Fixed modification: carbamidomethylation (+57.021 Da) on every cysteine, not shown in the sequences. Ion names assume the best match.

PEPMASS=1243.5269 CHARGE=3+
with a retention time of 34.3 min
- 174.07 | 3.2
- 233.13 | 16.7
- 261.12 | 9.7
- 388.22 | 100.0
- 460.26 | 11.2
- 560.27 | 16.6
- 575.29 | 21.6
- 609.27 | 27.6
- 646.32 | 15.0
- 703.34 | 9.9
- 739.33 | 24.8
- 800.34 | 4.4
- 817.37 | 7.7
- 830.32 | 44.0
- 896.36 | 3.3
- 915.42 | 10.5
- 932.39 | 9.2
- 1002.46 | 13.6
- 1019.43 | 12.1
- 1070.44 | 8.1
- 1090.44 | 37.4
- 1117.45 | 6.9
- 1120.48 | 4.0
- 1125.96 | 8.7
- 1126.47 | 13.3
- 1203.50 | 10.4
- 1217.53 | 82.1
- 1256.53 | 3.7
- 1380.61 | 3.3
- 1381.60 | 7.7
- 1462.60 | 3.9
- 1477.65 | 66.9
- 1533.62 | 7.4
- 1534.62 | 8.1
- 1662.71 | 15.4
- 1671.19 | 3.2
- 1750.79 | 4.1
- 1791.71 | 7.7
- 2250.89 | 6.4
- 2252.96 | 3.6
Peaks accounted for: 233.13 -> internal-PY-CO; 261.12 -> internal-PY; 388.22 -> y4; 460.26 -> b4; 560.27 -> y6; 575.29 -> b5; 609.27 -> y12^2+; 646.32 -> b6; 703.34 -> b7; 739.33 -> y14^2+; 800.34 -> y8-NH3; 817.37 -> y8; 915.42 -> b9; 932.39 -> y9; 1002.46 -> b10; 1019.43 -> y10; 1120.48 -> y11; 1126.47 -> b22^2+; 1217.53 -> y12; 1256.53 -> b24^2+; 1477.65 -> y14; 1533.62 -> y30-NH3^2+; 1662.71 -> y16; 1671.19 -> b32^2+
Peptide candidates:
* KSMLDAGPDSW(ox)GSDAEQSTSGQPYPTSDQEGDPGSK (high, 99%)
Modified residues: oxidation on W11 | Molecular formula: C153H230N42O65S | Calculated mass: 3727.5704 Da | Matched intensity: 75% | Bond coverage: 15 of 35 | Order not fixed by the main ion series: K1-L4, P8-D9, W11-S20, G21-Q22, P23-Y24, Q29-E30, G31-D32, P33-K36

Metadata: Source species: Homo sapiens. The peptides come from proteins digested with trypsin. Fragmentation was done with HCD.